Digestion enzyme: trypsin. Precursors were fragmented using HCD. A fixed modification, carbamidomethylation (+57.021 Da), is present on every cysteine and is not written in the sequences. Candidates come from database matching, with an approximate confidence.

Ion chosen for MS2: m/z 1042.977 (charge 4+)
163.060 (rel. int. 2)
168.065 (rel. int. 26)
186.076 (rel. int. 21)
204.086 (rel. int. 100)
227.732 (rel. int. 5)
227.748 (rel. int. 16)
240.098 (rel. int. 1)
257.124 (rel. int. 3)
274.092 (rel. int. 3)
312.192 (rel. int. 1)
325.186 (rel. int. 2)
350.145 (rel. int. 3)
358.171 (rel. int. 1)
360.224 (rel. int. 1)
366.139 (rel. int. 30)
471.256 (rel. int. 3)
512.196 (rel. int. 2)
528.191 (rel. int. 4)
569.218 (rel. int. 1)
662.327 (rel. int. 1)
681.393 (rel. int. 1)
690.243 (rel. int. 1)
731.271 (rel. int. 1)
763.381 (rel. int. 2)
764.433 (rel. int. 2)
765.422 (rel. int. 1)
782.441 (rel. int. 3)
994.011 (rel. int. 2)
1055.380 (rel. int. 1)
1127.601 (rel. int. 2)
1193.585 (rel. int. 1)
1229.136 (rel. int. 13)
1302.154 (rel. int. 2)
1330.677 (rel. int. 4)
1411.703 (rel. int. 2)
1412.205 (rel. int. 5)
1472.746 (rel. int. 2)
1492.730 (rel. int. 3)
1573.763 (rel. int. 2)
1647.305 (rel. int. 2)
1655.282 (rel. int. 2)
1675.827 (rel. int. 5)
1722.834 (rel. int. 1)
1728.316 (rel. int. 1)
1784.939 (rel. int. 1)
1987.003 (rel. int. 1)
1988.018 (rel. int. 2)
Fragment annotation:
168.065,HexNAc-2H2O oxonium
186.076,HexNAc-H2O oxonium
204.086,HexNAc oxonium
257.124,QQ internal
312.192,PLT internal
325.186,b3-H2O
358.171,TQQ internal
366.139,HexHexNAc oxonium
471.256,b4
512.196,HexHexNAcFuc oxonium
528.191,Hex2HexNAc oxonium
662.327,y5
681.393,b6
763.381,y6
764.433,b7-H2O
765.422,b7-NH3
782.441,b7
1127.601,Y0++
1229.136,Y1++
1302.154,Y1+Fuc++
1330.677,Y2++
1411.703,Y3++
1412.205,Y3++ isotope
1472.746,y13
1492.730,Y4++
1573.763,Y5++
Interpretation: ITQQPLTPASQVNLTCQVQK carrying about 1915 Da of N-glycan of unsettled composition (high)
Measured neutral mass: 4167.879 Da